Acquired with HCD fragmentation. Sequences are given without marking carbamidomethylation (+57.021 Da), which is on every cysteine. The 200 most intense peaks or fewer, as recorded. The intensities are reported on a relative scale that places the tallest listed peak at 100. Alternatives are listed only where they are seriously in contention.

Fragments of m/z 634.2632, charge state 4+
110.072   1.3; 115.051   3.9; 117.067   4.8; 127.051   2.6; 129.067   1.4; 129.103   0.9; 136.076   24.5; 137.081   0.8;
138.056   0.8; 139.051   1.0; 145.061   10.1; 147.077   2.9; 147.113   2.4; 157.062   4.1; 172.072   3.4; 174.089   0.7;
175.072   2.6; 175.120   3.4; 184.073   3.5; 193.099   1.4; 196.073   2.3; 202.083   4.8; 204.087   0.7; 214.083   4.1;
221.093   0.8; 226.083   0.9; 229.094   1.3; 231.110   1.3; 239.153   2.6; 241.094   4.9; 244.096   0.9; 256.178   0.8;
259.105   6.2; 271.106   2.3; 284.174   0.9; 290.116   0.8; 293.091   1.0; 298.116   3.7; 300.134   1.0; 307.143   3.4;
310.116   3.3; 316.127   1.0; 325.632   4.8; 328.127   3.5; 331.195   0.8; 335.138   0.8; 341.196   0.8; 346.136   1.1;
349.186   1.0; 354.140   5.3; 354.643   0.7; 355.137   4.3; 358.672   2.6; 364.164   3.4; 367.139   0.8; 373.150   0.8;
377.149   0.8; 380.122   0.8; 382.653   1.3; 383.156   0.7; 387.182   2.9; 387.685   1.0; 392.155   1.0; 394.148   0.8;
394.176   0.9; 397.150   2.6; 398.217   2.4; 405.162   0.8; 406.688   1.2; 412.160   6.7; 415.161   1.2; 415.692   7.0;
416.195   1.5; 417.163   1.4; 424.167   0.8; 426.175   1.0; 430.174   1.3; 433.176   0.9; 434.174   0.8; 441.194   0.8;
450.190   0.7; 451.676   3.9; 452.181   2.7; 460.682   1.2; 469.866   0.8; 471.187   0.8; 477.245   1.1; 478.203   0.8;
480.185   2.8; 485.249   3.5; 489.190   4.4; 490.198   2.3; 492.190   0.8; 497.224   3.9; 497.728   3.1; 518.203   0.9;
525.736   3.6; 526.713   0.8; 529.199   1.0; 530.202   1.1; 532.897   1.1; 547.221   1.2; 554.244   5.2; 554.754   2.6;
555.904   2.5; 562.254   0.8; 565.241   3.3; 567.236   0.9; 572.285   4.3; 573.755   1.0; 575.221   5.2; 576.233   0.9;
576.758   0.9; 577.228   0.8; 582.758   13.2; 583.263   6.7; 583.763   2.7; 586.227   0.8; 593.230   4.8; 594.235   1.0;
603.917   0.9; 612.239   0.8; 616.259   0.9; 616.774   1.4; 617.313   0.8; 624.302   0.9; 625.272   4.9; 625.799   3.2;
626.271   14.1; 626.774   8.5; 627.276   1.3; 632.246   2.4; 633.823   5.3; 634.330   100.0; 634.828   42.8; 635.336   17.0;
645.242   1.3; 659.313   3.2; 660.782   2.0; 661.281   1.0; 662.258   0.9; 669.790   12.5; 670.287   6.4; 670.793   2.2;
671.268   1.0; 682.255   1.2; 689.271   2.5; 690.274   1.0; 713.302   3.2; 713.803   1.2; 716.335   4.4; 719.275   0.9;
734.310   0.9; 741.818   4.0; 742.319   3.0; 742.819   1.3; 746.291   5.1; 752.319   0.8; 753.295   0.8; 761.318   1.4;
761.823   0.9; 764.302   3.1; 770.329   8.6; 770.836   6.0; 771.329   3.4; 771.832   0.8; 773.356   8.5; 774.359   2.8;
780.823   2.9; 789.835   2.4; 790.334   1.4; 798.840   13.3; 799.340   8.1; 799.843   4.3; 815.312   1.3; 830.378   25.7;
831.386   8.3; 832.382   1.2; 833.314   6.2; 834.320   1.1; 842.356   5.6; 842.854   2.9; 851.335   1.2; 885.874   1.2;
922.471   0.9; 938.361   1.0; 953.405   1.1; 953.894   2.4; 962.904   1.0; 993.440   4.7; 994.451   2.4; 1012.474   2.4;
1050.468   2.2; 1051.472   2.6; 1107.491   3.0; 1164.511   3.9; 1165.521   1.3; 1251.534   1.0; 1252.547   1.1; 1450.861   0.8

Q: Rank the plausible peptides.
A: SGGGGGGYGGGSSGGGSSSGGGYGGGSSSGGHK
P(correct): 99%
Alternatives: none close

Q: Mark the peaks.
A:
immonium H	110.072
internal GG	115.051
a2+	117.067
b2-H2O+	127.051
y1-H2O+	129.103
immonium Y	136.076
immonium Y M+1	137.081
b2+	145.061
internal SS-CO	147.077
y1+	147.113
internal SS-H2O	157.062
internal GGG	172.072
a3+	174.089
internal SS	175.072
b3-H2O+	184.073
internal GY-CO	193.099
b3+	202.083
internal GY	221.093
internal GGGG	229.094
a4+	231.110
b4-H2O+	241.094
b4+	259.105
y2+	284.174
b5-H2O+	298.116
b5+	316.127
internal GGGY	335.138
y3+	341.196
b6-H2O+	355.137
y8++	358.672
b6+	373.150
y9++	387.182
y9++ M+1	387.685
y4+	398.217
y10-H2O++	406.688
b7-H2O+	412.160
y10++	415.692
y10++ M+1	416.195
b7+	430.174
y5+	485.249
y11++	497.224
y11++ M+1	497.728
y12++	525.736
y20+++	532.897
y13++	554.244
a8+	565.241
y6+	572.285
y14-H2O++	573.755
b8-H2O+	575.221
y14++	582.758
y14++ M+1	583.263
y14++ M+2	583.763
b8+	593.230
b8+ M+1	594.235
y15++	626.271
y15++ M+1	626.774
y15++ M+2	627.276
b9-H2O+	632.246
y7+	659.313
y16-H2O++	660.782
y16-H2O++ M+1	661.281
y16++	669.790
y16++ M+1	670.287
y16++ M+2	670.793
b10-H2O+	689.271
b10-H2O+ M+1	690.274
y17++	713.302
y17++ M+1	713.803
y8+	716.335
y18++	741.818
y18++ M+1	742.319
y18++ M+2	742.819
b11-H2O+	746.291
y19-H2O++	761.318
y19-H2O++ M+1	761.823
b11+	764.302
y19++	770.329
y19++ M+1	770.836
y9+	773.356
y9+ M+1	774.359
y20-H2O++	789.835
y20-H2O++ M+1	790.334
y20++	798.840
y20++ M+1	799.340
y20++ M+2	799.843
y10+	830.378
y10+ M+1	831.386
y10+ M+2	832.382
b12-H2O+	833.314
b12-H2O+ M+1	834.320
y21++	842.356
y21++ M+1	842.854
b12+	851.335
y22++	885.874
b13+	938.361
y25-NH3++	962.904
y11+	993.440
y11+ M+1	994.451
y12+	1050.468
y12+ M+1	1051.472
y13+	1107.491
y14+	1164.511
y14+ M+1	1165.521
y15+	1251.534
y15+ M+1	1252.547

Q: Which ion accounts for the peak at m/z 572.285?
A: The ion at m/z 572.285 is y6+, corresponding to the last 6 residues (SSGGHK), charge 1+.

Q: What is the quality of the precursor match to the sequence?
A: Taking 634.2594 as the calculated m/z, the error equals +5.9 ppm.